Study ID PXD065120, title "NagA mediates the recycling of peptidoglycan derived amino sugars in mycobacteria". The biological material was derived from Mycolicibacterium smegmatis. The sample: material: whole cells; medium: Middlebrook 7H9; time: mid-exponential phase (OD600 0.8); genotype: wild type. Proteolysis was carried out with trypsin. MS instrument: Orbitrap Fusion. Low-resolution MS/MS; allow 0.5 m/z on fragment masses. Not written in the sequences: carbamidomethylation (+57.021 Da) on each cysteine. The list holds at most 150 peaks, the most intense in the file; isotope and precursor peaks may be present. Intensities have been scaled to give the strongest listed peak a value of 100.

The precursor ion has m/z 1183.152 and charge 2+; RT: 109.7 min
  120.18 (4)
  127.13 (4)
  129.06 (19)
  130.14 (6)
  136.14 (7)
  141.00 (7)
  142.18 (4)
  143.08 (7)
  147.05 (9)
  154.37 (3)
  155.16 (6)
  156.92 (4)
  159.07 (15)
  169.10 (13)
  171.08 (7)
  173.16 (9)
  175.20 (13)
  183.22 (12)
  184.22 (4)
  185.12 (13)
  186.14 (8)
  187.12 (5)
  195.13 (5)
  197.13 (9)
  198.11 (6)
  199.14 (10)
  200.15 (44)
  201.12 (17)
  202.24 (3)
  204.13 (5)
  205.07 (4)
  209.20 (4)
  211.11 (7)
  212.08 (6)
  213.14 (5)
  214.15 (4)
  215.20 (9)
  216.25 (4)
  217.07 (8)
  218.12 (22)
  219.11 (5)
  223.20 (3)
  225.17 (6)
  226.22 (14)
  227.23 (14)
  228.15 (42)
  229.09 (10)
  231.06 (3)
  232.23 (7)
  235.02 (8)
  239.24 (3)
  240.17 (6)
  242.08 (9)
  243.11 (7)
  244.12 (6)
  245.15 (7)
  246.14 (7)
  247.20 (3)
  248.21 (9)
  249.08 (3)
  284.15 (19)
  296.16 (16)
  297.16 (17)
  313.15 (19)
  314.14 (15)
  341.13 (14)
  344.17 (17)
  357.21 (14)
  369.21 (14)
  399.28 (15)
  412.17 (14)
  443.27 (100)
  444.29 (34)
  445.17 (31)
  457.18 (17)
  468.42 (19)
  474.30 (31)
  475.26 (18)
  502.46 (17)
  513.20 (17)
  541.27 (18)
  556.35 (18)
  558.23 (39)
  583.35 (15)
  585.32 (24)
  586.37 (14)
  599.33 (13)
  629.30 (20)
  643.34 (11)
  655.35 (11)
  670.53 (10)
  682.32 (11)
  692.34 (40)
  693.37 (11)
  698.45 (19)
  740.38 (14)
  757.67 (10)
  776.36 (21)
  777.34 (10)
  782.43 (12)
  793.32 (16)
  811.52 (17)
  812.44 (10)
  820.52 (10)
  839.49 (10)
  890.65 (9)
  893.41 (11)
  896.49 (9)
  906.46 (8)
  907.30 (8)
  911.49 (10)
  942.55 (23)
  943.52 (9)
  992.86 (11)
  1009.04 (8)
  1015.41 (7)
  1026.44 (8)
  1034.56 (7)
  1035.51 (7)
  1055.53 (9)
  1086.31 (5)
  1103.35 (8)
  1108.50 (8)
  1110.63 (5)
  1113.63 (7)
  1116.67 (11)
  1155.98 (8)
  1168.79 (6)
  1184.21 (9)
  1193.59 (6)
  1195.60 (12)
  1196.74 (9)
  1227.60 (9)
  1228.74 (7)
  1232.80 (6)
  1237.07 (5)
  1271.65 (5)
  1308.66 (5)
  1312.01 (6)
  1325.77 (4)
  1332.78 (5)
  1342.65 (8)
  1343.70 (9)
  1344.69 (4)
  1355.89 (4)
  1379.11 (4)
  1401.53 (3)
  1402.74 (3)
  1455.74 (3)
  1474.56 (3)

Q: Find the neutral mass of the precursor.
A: 2364.289 Da, where the mass equals 2 times (m/z − 1.00728).

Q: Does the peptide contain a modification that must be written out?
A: No modifications to list.

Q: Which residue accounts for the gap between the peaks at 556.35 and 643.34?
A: Here the gap is 86.99, a match for serine (S) with its residue mass of 87.03.

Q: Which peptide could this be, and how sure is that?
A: AAVDEVLLVLDATIGQNSLPQAK (almost certain)

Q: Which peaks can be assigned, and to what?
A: 129.06 [y1-H2O], 143.08 [b2], 147.05 [y1], 200.15 [y2-H2O], 218.12 [y2], 242.08 [b3], 357.21 [b4], 443.27 [y4], 444.29 [y4+i], 556.35 [y5], 585.32 [b6], 643.34 [y6], 698.45 [b7], 740.38 [y7-NH3], 811.52 [b8], 812.44 [b8+i], 942.55 [y9], 943.52 [y9+i], 1055.53 [y10], 1110.63 [a11], 1227.60 [y12], 1228.74 [y12+i], 1325.77 [y13-NH3], 1342.65 [y13], 1455.74 [y14]

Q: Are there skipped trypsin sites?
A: Count: 0.

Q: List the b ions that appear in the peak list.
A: b2, b3, b4, b6, b7 and b8.

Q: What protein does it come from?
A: Signal recognition particle receptor FtsY (ftsY, I7G6I1), residues 412 to 434.